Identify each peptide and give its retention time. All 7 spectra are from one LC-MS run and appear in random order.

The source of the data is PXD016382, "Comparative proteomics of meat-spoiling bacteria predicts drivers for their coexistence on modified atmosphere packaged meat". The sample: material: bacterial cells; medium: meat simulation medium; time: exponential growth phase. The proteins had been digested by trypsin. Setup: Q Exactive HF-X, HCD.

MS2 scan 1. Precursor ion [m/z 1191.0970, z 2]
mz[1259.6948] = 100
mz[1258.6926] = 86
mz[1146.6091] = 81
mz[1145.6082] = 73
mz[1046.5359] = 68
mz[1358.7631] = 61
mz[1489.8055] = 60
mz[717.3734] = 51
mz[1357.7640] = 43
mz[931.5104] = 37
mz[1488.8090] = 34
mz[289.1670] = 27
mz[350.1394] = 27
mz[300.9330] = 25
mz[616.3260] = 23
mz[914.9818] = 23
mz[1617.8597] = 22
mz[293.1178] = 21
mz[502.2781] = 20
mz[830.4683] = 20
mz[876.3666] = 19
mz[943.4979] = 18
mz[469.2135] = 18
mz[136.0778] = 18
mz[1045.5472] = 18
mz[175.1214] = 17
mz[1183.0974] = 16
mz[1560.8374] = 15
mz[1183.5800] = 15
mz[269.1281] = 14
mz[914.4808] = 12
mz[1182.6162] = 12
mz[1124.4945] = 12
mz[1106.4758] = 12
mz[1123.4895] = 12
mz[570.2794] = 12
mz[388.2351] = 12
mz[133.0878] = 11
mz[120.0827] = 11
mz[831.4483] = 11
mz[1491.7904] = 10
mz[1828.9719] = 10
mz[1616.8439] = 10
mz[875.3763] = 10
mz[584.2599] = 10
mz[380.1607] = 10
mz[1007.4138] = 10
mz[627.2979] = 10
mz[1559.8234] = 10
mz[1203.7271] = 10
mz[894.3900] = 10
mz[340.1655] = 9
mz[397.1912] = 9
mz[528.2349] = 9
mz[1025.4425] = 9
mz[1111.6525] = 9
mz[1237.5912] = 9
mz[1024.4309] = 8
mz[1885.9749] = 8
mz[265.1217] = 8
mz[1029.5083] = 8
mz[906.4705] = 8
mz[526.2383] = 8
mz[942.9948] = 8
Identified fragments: y1 175.1214 | y2 289.1670 | y3 388.2351 | y4 502.2781 | y5 616.3260 | y6 717.3734 | y7 830.4683 | y8 931.5104 | y9 1046.5359 | y10 1145.6082 | y11 1258.6926 | y12 1357.7640 | y13 1488.8090 | y14 1559.8234 | y15 1616.8439 | y17^2 914.4808 | y18^2 942.9948 | b2 293.1178 | b3 350.1394 | b10 1024.4309 | b11 1123.4895 | y9-NH3 1029.5083 | b9-H2O 875.3763 | b9-NH3 876.3666 | b10-NH3 1007.4138 | b11-NH3 1106.4758 | a2 265.1217 | int GPN 269.1281 | int PNGA 340.1655 | int PNGAMV 570.2794 | immonium F 120.0827 | immonium Y 136.0778 | y17^2 M+1 914.9818 | b10 M+1 1025.4425 | b11 M+1 1124.4945 | y10 M+1 1146.6091 | y11 M+1 1259.6948 | y12 M+1 1358.7631 | y13 M+1 1489.8055 | y14 M+1 1560.8374
Possible sequences:
1) YEGFGPNGAMVIVDTLTNNVNR	0.99
Retention time: 64.5 min

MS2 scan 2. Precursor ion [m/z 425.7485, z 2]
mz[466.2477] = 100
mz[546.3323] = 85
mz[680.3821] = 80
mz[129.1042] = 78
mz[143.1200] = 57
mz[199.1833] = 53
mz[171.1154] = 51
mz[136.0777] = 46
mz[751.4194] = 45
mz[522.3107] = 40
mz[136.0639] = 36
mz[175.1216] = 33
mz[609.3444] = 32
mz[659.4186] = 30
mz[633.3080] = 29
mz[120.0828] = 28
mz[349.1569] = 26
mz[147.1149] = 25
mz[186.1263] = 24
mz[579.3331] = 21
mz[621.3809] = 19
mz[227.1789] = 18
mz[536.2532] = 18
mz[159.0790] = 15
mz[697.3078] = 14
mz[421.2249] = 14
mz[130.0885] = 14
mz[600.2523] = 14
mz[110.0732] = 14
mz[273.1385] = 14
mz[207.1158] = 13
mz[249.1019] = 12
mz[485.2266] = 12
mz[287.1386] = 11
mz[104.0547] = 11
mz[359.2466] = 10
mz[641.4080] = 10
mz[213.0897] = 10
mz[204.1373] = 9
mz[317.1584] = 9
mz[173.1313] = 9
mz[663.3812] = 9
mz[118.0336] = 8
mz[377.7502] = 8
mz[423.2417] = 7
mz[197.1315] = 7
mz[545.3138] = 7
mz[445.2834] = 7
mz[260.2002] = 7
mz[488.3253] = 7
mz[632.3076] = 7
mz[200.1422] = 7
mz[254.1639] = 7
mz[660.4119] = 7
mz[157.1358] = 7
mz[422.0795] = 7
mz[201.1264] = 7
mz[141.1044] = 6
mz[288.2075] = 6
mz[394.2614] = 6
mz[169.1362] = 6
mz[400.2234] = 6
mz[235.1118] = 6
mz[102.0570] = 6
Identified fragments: y1 175.1216 | y2 288.2075 | y3 359.2466 | y4 522.3107 | y5 609.3444 | y6 680.3821 | y7 751.4194 | b2 171.1154 | a2 143.1200 | immonium Y 136.0777
Possible sequences:
1) VAASYALR	0.99
Retention time: 34.5 min

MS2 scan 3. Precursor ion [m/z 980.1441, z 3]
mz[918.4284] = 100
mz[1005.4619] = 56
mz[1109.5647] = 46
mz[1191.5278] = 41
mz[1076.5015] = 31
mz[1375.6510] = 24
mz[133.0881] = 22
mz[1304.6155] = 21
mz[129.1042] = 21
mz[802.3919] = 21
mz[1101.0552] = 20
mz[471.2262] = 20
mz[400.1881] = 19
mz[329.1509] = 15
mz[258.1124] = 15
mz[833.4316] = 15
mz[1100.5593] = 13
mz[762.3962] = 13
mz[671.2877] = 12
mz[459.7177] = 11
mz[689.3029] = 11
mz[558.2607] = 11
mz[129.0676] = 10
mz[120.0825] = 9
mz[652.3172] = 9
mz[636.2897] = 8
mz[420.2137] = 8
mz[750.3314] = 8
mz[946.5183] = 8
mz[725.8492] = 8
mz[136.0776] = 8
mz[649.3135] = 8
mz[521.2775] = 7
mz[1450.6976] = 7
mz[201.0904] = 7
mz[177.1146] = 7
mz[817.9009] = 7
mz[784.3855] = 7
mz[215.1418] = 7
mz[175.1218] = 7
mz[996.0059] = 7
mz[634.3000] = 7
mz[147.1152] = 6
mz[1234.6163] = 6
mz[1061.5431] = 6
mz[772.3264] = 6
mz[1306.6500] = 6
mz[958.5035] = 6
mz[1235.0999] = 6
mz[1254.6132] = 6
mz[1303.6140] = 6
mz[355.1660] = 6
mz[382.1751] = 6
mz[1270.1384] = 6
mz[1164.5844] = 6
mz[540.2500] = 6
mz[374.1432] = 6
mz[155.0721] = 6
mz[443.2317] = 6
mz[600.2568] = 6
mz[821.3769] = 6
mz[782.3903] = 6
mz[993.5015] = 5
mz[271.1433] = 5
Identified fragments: y1 147.1152 | y4 420.2137 | y6 636.2897 | y7 750.3314 | y8 821.3769 | y9 918.4284 | y9^2 459.7177 | y10 1005.4619 | y11 1076.5015 | y12 1191.5278 | y13 1304.6155 | y14 1375.6510 | y23^2 1234.6163 | y24^2 1270.1384 | b2 129.0676 | b3 258.1124 | b4 329.1509 | b5 400.1881 | b6 471.2262 | b7 558.2607 | b8 689.3029 | b9 802.3919 | b13 1303.6140 | b13^2 652.3172 | b14 1450.6976 | b14^2 725.8492 | b15^2 782.3903 | b16^2 817.9009 | y1-H2O 129.1042 | b5-H2O 382.1751 | b7-H2O 540.2500 | b8-H2O 671.2877 | b9-H2O 784.3855 | a6 443.2317 | int AE 201.0904 | int PEM[Oxidation] 374.1432 | int PEM[Oxidation]FI 634.3000 | immonium F 120.0825
Possible sequences:
1) GAEAAASMIKPEM[Oxidation]FIALDASPANDTTGDK	0.99
Retention time: 53.9 min

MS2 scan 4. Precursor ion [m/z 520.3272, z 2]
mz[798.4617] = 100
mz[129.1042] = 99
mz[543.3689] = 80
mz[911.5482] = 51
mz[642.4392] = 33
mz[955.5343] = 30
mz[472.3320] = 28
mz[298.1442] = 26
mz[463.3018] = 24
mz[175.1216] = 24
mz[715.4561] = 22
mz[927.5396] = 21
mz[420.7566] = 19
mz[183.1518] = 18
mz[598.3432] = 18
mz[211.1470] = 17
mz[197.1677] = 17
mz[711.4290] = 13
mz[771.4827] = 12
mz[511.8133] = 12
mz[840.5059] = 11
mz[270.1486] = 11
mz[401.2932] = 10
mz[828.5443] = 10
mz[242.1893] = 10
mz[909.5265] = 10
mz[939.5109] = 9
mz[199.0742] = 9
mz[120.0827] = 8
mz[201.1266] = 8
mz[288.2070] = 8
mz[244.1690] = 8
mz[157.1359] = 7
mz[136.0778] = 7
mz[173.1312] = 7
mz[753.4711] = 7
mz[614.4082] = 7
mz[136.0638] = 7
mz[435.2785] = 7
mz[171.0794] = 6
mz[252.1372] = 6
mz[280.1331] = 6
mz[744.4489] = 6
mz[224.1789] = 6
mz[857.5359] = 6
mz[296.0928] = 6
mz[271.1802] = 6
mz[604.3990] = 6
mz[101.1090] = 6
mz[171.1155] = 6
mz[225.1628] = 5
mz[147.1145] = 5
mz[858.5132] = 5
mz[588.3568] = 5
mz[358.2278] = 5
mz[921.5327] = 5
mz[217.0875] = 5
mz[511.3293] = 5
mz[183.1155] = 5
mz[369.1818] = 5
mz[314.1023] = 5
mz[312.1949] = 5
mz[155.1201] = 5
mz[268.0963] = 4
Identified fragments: y1 175.1216 | y2 288.2070 | y3 435.2785 | y4 598.3432 | y5 711.4290 | y6 798.4617 | y7 911.5482 | b2 242.1893 | y2-NH3 271.1802 | b2-H2O 224.1789 | b2-NH3 225.1628 | b3-NH3 312.1949 | a1 101.1090 | p-NH3^2 511.8133 | immonium F 120.0827 | immonium Y 136.0778
Possible sequences:
1) KLSLYFIR	0.99
Retention time: 50.2 min

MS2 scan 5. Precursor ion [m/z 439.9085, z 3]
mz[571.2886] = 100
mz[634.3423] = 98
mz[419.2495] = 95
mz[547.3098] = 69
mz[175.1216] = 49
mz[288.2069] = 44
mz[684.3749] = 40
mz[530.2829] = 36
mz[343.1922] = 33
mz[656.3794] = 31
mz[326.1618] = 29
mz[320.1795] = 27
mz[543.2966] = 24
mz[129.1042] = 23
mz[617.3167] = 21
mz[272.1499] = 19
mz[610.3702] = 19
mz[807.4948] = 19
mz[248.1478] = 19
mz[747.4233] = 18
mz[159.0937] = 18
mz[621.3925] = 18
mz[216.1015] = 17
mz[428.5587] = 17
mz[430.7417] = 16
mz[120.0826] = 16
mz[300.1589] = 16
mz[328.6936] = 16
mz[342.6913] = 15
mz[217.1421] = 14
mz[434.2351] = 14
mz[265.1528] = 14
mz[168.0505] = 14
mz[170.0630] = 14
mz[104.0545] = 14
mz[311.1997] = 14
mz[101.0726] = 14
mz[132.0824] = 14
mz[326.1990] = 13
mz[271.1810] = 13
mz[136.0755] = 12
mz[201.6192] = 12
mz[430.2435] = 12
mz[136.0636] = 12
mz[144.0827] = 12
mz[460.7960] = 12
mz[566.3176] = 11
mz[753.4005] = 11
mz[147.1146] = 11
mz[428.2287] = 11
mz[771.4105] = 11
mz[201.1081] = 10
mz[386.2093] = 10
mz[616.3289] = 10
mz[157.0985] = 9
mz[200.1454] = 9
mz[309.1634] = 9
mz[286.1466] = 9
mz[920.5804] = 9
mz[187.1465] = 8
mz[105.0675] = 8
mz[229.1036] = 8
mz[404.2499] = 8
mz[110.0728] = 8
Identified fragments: y1 175.1216 | y2 288.2069 | y3 419.2495 | y4 547.3098 | y5 634.3423 | y6 747.4233 | y9^2 566.3176 | b2 343.1922 | b4 571.2886 | b4^2 286.1466 | b5 684.3749 | b5^2 342.6913 | b6 771.4105 | b6^2 386.2093 | y2-NH3 271.1810 | y4-NH3 530.2829 | y5-H2O 616.3289 | y5-NH3 617.3167 | y5-NH3^2 309.1634 | b2-NH3 326.1618 | b6-H2O 753.4005 | a4 543.2966 | a5 656.3794 | p-NH3^3 434.2351 | int PM-CO 201.1081 | int SQ 216.1015 | int PM 229.1036 | immonium Q 101.0726 | immonium M 104.0545 | immonium W 159.0937
Possible sequences:
1) WRPMLSQMLR	0.99
Retention time: 50.6 min

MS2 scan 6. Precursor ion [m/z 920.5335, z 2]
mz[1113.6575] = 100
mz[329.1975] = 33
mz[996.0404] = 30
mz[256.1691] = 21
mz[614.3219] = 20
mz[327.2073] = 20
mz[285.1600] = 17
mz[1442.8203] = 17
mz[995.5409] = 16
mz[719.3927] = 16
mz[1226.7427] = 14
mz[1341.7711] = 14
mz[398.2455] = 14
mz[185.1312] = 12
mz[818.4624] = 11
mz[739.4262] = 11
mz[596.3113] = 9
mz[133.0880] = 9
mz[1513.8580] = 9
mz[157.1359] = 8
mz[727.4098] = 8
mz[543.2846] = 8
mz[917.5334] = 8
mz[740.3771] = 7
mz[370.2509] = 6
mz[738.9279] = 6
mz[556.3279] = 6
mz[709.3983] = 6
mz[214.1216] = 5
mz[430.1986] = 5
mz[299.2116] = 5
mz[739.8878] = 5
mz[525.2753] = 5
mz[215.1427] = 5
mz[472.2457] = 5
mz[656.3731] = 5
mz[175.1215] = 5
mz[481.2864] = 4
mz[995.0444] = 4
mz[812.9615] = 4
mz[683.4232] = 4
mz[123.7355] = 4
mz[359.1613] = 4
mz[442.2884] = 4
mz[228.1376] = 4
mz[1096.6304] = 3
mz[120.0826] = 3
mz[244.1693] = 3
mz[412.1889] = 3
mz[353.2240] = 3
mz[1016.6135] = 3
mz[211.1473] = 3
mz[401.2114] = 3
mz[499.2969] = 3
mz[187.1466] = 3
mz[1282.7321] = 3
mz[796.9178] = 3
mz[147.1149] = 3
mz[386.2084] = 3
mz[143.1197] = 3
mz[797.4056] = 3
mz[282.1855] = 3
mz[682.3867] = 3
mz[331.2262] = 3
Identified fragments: y1 175.1215 | y3 329.1975 | y4 442.2884 | y5 556.3279 | y6 719.3927 | y7 818.4624 | y8 917.5334 | y10 1113.6575 | y11 1226.7427 | y12 1341.7711 | y13 1442.8203 | y14 1513.8580 | b2 185.1312 | b3 256.1691 | b4 327.2073 | b5 398.2455 | b6 499.2969 | b7 614.3219 | b8 727.4098 | y10-NH3 1096.6304 | b6-H2O 481.2864 | b7-H2O 596.3113 | b8-H2O 709.3983 | a2 157.1359 | a4 299.2116 | a5 370.2509 | int LP 211.1473 | int AAA 214.1216 | int NI 228.1376 | int AATD 359.1613 | int ATDL 401.2114
Possible sequences:
1) AIAAATDLPVVVYNIPGR	0.99
Retention time: 57.3 min

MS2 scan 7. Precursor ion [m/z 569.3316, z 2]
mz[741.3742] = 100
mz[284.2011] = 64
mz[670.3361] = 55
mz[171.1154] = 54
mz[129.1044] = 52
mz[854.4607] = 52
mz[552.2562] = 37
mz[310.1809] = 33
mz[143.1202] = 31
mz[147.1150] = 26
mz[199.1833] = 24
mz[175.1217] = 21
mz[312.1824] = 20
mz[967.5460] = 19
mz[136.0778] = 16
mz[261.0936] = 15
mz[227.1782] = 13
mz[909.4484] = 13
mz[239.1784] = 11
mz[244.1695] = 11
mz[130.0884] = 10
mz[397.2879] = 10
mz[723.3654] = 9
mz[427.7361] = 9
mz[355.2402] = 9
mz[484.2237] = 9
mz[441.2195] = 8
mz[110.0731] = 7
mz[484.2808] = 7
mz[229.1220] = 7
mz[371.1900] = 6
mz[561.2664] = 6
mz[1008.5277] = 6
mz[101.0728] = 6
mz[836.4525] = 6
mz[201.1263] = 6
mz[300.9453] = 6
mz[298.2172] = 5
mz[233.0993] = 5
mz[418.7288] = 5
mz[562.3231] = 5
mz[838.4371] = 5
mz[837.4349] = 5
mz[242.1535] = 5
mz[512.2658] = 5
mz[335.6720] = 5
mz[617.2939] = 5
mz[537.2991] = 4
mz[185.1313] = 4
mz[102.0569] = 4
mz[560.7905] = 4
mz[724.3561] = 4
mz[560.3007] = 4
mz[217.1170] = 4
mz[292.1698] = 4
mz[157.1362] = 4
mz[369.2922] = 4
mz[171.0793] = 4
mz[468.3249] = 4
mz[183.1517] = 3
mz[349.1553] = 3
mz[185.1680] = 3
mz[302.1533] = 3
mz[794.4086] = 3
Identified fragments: y1 175.1217 | y2 312.1824 | y4 512.2658 | y6 670.3361 | y6^2 335.6720 | y7 741.3742 | y7^2 371.1900 | y8 854.4607 | y8^2 427.7361 | y9 967.5460 | y9^2 484.2808 | b2 171.1154 | b3 284.2011 | b4 397.2879 | b5 468.3249 | y5-NH3 552.2562 | y7-H2O 723.3654 | y8-H2O 836.4525 | y8-NH3 837.4349 | y8-H2O^2 418.7288 | a2 143.1202 | a4 369.2922 | int IA-CO 157.1362 | int IA 185.1313 | int II-CO 199.1833 | int II 227.1782 | int IIA 298.2172 | immonium E 102.0569 | immonium H 110.0731 | y8-NH3 M+1 838.4371
Possible sequences:
1) AVIIATGAEHR	0.99
Retention time: 31.6 min